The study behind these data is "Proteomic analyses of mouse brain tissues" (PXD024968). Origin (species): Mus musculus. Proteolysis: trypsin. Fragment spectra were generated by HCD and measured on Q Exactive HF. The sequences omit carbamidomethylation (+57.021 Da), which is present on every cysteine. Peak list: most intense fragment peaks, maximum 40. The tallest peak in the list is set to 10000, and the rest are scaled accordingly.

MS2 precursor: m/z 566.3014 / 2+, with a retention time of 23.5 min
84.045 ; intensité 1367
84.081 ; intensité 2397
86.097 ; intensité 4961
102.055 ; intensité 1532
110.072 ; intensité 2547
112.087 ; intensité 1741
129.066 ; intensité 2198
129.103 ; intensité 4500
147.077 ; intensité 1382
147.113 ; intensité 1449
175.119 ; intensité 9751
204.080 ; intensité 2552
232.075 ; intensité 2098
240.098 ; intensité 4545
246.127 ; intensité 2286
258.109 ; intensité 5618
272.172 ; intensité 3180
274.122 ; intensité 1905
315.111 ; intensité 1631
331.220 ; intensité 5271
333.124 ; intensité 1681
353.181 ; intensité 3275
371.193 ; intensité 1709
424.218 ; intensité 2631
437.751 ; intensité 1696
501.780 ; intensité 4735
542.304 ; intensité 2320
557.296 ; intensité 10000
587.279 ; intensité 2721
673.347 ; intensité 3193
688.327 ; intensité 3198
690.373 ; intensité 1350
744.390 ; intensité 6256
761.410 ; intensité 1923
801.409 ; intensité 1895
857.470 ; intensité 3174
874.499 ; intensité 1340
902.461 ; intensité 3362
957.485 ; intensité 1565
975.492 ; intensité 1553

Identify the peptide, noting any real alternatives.
  EQLAMVERR (confident)

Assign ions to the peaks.
84.045 imm(E-H2O), 86.097 imm(L/I), 102.055 a1, 112.087 imm(R-NH3), 175.119 y1, 240.098 b2-H2O, 258.109 b2, 331.220 y2, 353.181 b3-H2O, 371.193 b3, 424.218 b4-H2O, 437.751 y7^2+, 501.780 y8^2+, 542.304 y4-NH3, 557.296 p-H2O^2+, 673.347 y5-NH3, 690.373 y5, 744.390 y6-NH3, 761.410 y6, 857.470 y7-NH3, 874.499 y7, 957.485 b8
Likely interfering peptide: CATITPDEAR (2+), giving 232.075 b2, 333.124 b3, 587.279 y5, 688.327 y6, 801.409 y7, 902.461 y8